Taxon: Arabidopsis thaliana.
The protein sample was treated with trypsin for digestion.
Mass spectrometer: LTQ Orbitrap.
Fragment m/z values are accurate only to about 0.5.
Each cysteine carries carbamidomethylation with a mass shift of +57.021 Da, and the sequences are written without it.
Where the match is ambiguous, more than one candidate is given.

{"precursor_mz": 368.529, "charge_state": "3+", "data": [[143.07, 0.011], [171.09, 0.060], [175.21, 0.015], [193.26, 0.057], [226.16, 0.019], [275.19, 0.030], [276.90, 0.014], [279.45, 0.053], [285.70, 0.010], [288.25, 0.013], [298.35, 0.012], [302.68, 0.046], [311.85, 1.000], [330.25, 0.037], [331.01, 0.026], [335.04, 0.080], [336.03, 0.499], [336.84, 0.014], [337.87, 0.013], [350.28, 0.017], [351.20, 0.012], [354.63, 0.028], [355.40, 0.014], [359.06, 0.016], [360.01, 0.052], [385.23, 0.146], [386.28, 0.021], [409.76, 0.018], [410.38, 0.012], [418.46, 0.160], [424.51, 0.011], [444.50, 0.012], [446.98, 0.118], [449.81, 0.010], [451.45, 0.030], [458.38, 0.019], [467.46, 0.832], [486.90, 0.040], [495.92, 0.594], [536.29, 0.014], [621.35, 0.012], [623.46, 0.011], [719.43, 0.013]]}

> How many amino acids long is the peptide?
Residues: 9.

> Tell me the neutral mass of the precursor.
That works out to 1102.565 Da: (m/z − 1.00728) × 3.

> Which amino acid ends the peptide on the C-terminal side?
The residue is arginine (R).

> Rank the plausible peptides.
#1 LGPQRS[Phospho]PIR 99%

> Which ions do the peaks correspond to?
385.23: y(3), 193.26: y(3)^2, 354.63: y(5)^2, 467.46: y(7)^2, 495.92: y(8)^2, 171.09: b(2), 446.98: y(8)-H3PO4^2, 486.90: y(8)-H2O^2, 621.35: b(6)-H3PO4, 418.46: y(7)-H3PO4^2 or y(6)^2, 336.03: precursor-H3PO4^3, 386.28: y(3) 13C

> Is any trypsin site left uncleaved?
1 left uncut: after R5.